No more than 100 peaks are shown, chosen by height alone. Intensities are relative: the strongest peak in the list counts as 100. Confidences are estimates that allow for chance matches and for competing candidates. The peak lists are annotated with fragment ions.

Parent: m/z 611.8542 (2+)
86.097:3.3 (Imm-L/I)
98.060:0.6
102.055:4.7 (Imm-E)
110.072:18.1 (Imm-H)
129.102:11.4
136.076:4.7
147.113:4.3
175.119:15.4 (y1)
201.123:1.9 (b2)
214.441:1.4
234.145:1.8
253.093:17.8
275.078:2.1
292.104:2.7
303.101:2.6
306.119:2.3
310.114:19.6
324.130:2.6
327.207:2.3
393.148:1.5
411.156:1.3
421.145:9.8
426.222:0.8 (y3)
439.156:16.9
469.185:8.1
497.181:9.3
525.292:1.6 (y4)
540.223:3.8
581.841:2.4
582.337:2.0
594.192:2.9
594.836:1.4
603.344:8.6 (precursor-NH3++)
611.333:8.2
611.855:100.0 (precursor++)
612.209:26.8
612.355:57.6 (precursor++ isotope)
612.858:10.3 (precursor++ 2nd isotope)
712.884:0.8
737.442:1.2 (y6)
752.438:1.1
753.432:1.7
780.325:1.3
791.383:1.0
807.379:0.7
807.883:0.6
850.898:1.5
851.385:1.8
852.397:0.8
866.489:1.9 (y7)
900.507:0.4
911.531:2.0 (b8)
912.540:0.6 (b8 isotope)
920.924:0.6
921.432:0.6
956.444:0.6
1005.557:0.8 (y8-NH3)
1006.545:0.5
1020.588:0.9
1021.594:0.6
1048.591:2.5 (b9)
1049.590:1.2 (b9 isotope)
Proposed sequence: SLREIVVNHR
Estimated confidence: high
Modifications: none
Monoisotopic mass: 1221.6942 Da
Backbone bonds with an ion: 7 of 9
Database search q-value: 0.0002
Precursor neutral mass: 1221.694 Da
Order not shown by the fragments: S1-L2, I5-V6

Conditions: Sample: Mus musculus. Experimental condition: material: nuclear extract; extract: GFP-trap immunoprecipitate. Cleavage enzyme: trypsin. Acquisition details: instrument Q Exactive HF-X, fragmentation HCD.